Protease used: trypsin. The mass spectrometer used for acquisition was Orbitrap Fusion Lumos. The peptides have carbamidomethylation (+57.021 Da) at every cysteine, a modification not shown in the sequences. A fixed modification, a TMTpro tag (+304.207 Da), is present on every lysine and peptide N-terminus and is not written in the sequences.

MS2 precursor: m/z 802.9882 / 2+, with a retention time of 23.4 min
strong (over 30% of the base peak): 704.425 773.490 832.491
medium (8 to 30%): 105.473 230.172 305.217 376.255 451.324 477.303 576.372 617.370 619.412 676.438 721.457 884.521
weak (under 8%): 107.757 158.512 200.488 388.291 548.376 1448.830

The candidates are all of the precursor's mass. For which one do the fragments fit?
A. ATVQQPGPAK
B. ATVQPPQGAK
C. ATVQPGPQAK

Pick A, ATVQQPGPAK.

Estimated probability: 99%
Ion assignments: y5+ (773.490) | b4+ (704.425) | b5+ (832.491) | b2+ (477.303) | y3+ (619.412) | y1+ (451.324) | b1+ (376.255) | b3+ (576.372) | y4+ (676.438) | whole tag (305.217) | y6-NH3+ (884.521) | a3+ (548.376)